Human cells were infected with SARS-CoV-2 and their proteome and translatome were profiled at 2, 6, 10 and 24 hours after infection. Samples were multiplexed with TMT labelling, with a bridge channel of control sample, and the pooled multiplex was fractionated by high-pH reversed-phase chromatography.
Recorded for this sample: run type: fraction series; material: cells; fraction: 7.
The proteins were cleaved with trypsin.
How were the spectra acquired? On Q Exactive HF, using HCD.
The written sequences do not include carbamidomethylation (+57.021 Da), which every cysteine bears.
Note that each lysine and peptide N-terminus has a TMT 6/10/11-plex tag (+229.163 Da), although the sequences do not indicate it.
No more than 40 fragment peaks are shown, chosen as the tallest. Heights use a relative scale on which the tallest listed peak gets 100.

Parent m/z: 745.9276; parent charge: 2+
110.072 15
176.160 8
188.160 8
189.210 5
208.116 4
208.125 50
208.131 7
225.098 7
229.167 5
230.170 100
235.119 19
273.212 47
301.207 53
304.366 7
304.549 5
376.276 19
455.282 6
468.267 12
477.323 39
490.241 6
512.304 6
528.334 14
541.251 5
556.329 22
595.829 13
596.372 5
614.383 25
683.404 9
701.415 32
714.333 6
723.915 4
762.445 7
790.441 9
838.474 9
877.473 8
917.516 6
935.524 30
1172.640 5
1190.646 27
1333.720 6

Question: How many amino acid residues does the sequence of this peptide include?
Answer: A total of 10 residues.

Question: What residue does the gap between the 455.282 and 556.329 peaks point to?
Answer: The residue matching the gap of 101.047 is threonine (T), residue mass 101.048.

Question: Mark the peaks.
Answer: 376.276 -> y1 +K | 477.323 -> y2 +T | 614.383 -> y3 +H | 701.415 -> y4 +S | 838.474 -> y5 +H | 935.524 -> y6 +P | 468.267 -> y6 2+ | 1190.646 -> y9 +PGT | 595.829 -> y9 2+ | 301.207 -> b1 +A | 455.282 -> b3 +PG | 556.329 -> b4 +T | 790.441 -> b6 +PH | 877.473 -> b7 +S | 596.372 -> y3-H2O | 683.404 -> y4-H2O | 917.516 -> y6-H2O | 1172.640 -> y9-H2O | 273.212 -> a1 | 528.334 -> a4 | 762.445 -> a6 | 225.098 -> internal HS | 235.119 -> internal PH | 490.241 -> internal PGTPH | 110.072 -> imm. H | 230.170 -> cleaved tag

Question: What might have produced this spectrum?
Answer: APGTPHSHTK 99%

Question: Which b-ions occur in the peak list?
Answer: b1, b3, b4, b6 and b7.